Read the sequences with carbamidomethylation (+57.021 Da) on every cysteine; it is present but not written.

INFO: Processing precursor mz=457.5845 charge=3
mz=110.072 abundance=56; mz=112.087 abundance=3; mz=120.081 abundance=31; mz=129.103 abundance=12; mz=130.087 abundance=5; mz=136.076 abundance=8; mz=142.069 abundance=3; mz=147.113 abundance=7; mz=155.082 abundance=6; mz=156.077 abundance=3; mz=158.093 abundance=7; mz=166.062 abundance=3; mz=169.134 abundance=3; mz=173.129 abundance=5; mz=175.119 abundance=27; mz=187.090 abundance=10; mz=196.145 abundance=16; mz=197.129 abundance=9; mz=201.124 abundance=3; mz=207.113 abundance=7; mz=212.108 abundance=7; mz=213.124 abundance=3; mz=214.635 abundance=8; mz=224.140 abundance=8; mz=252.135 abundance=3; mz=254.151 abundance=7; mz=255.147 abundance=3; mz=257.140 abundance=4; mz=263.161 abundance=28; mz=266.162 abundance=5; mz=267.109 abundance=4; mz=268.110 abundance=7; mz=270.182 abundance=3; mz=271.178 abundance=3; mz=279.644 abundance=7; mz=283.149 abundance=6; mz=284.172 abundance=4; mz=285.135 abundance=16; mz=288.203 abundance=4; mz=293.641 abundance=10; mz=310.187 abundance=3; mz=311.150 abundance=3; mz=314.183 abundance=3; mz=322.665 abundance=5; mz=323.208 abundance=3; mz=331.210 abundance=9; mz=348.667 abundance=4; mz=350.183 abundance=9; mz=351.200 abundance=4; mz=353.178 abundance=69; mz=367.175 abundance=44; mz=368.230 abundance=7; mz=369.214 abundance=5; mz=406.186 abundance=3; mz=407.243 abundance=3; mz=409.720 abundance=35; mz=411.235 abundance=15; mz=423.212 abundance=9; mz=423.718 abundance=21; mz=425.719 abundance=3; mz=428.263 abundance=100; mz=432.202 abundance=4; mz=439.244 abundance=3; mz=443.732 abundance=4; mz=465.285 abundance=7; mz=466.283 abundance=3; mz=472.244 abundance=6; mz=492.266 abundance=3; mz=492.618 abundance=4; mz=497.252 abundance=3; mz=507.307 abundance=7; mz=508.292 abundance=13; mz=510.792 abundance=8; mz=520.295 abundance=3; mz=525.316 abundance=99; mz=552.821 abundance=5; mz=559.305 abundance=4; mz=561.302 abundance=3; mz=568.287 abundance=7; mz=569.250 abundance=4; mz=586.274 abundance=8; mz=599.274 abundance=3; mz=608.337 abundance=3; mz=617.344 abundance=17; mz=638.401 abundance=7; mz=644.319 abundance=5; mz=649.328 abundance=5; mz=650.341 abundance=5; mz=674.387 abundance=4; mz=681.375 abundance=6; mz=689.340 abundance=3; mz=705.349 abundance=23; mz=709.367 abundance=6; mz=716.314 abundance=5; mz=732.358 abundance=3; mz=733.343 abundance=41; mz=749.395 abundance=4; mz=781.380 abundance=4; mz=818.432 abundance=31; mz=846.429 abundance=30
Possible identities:
1. HERYFLPPGVR | near certain, 99%
Modified residues: none
Precursor error: +4.5 ppm
Matched intensity: 62%
Bonds covered: 9 of 10
Measured neutral mass: 1369.732 Da
Order not shown by the fragments: G9-V10
Assigned peaks:
110.072: imm(H)
112.087: imm(R-17)
120.081: imm(F)
136.076: imm(Y)
155.082: int(PG)
158.093: y1-17
175.119: y1
212.108: b3^2+
214.635: y4^2+
252.135: int(PPG)
254.151: int(PGV)
263.161: y5^2+
267.109: b2
293.641: b4^2+
314.183: y3-17
331.210: y3
367.175: b5^2+
406.186: b3-17
411.235: y4-17
423.212: b3
423.718: b6^2+
428.263: y4
472.244: b7^2+
508.292: y5-17
525.316: y5
552.821: y9^2+
569.250: b4-17
586.274: b4
608.337: y10-18^2+
617.344: y10^2+
638.401: y6
705.349: a5
716.314: b5-17
733.343: b5
818.432: a6
846.429: b6

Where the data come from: The biological source of the sample is Homo sapiens. Proteins were subjected to digestion with trypsin. Fragmented using HCD.